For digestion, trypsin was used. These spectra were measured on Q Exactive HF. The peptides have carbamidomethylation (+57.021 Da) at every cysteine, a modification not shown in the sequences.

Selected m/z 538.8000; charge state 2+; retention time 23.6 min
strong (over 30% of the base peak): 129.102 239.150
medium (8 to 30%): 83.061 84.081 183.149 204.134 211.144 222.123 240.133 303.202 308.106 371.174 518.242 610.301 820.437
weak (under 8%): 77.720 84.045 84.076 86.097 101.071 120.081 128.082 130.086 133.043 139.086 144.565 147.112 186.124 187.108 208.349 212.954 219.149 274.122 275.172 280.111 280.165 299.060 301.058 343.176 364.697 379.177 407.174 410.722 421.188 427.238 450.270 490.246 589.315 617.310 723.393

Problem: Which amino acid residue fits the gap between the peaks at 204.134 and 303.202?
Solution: The residue mass of valine (V) is 99.068, which matches the gap of 99.068.

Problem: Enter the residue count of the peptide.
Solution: 9 amino acid residues.

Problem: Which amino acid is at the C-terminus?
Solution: K, that is, lysine.

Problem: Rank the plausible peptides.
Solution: QKPICFVGK (prob. 0.99)

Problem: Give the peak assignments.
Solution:
  84.045 Imm-Q-17
  84.081 Imm-K-17
  86.097 Imm-L/I
  101.071 a1
  120.081 Imm-F
  129.102 y1-18
  130.086 y1-17
  133.043 Imm-C(cam)
  147.112 y1
  186.124 y2-18
  187.108 y2-17
  204.134 y2
  239.150 b2-18
  240.133 b2-17
  303.202 y3
  371.174 PIC internal
  407.174 CFV internal
  410.722 y7^2
  421.188 ICF internal
  450.270 y4
  518.242 PICF internal
  610.301 y5
  617.310 PICFV internal
  820.437 y7